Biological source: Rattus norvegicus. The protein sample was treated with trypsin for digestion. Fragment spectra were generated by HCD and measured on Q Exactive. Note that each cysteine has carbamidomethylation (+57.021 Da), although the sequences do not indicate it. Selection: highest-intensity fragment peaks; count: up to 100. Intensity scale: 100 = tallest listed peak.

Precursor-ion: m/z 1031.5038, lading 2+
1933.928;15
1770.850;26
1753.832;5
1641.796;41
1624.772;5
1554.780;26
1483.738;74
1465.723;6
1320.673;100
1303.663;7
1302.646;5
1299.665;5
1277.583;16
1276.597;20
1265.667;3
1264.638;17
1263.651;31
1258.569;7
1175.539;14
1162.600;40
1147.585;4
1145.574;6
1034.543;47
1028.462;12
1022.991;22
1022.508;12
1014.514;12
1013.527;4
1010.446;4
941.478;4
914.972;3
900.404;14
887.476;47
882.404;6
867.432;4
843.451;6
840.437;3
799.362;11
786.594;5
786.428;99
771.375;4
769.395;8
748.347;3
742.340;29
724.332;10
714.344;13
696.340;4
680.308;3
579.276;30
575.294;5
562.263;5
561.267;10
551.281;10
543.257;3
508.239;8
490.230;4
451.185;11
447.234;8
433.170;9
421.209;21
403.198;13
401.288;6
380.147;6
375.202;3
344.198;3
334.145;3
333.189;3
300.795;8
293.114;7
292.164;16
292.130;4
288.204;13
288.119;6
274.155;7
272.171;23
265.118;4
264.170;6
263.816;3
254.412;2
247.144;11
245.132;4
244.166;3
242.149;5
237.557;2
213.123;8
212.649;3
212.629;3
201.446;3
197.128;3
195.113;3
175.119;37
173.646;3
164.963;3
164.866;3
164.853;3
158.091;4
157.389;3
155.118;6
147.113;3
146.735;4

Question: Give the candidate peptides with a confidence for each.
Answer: KYESAYGTQFTPCQLLR
Certainty: 99%

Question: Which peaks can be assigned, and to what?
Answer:
175.119	y1
288.204	y2
401.288	y3
786.428	y6
887.476	y7
1034.543	y8
1162.600	y9
1263.651	y10
1320.673	y11
1483.738	y12
1554.780	y13
1641.796	y14
1770.850	y15
1933.928	y16
292.164	b2
421.209	b3
508.239	b4
579.276	b5
742.340	b6
799.362	b7
900.404	b8
1028.462	b9
1175.539	b10
1276.597	b11
158.091	y1-17
769.395	y6-17
1145.574	y9-17
1302.646	y11-18
1465.723	y12-18
1624.772	y14-17
1753.832	y15-17
274.155	b2-18
403.198	b3-18
490.230	b4-18
561.267	b5-18
724.332	b6-18
882.404	b8-18
1010.446	b9-18
1258.569	b11-18
264.170	a2
551.281	a5
714.344	a6
1022.508	precursor-18^2+
1022.991	precursor-17^2+
242.149	int. QL
265.118	int. YE-28
288.119	int. ESA
292.130	int. AYG
293.114	int. YE
380.147	int. YES
451.185	int. YESA

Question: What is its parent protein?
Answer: Trifunctional enzyme subunit alpha, mitochondrial (Hadha, Q64428), residues 735 to 751.

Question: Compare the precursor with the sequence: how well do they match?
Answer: The mass error is -2.9 ppm, as the calculated m/z is 1031.5068.

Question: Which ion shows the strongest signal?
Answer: The peak at m/z 1320.673 is the ion y11, which here means the last 11 residues (GTQFTPCQLLR), charge 1+.